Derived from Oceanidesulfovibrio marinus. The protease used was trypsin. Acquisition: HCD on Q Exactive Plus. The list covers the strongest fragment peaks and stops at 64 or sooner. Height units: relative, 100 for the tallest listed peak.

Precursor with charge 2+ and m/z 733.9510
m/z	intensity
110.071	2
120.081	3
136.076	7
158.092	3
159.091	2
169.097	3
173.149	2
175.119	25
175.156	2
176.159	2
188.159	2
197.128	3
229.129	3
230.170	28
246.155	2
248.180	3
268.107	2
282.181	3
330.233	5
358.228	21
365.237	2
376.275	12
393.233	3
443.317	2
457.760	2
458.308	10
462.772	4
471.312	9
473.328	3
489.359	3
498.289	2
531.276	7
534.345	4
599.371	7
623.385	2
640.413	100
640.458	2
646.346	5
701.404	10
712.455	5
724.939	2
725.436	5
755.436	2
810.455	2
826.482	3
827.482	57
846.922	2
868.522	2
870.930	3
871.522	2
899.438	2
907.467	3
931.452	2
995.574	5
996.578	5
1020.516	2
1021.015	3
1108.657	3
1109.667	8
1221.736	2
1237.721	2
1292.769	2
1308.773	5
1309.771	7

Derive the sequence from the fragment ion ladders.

Converting the precursor at m/z 733.9510 (2+) to neutral mass gives 1465.887 Da.

Reading the y ions from the C-terminus, with water plus a proton (19.018) as the start:
y1 175.119: +156.101 = R
y2 246.155: +71.036 = A
y 640.413: +394.258 = an unassigned stretch
y 755.436: +115.023 = D
y 868.522: +113.086 = L/I
y 996.578: +128.056 = Q
y 1109.667: +113.089 = L/I
From the final y ion to the full peptide (MH+): 357.23 = Q with the terminal +229.16

The b ions, taken from the N-terminus, build up from a proton (1.007):
b1 358.228: +357.221 = Q with the terminal +229.16
b2 471.312: +113.084 = L/I
b3 599.371: +128.059 = Q
b4 712.455: +113.084 = L/I
b5 827.482: +115.027 = D
b7 995.574: +168.092 = a mass that would fit A + P
b8 1108.657: +113.083 = L/I
b9 1221.736: +113.079 = L/I
b10 1292.769: +71.033 = A
Subtract the last b ion from the whole peptide (MH+, less water): 156.12 = R

What the steps support is [+229.1629]-QLQLD[168.092]LLAR; they leave the rest open. Any L could be I.

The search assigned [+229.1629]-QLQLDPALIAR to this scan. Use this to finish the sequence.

PA weighs 168.090, for the gap of 168.092.
The whole peptide comes to 1465.882 Da, against 1465.887 measured.

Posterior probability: 99%
Fragment assignments: 175.119: y1 | 246.155: y2 | 640.413: y6 | 755.436: y7 | 868.522: y8 | 996.578: y9 | 1109.667: y10 | 358.228: b1 | 471.312: b2 | 599.371: b3 | 712.455: b4 | 827.482: b5 | 995.574: b7 | 1108.657: b8 | 1221.736: b9 | 1292.769: b10 | 158.092: y1-NH3 | 229.129: y2-NH3 | 623.385: y6-NH3 | 810.455: b5-NH3 | 330.233: a1 | 443.317: a2 | 724.939: prec-H2O++ | 725.436: prec-NH3++ | 169.097: int PA | 282.181: int PAL | 230.170: tag ion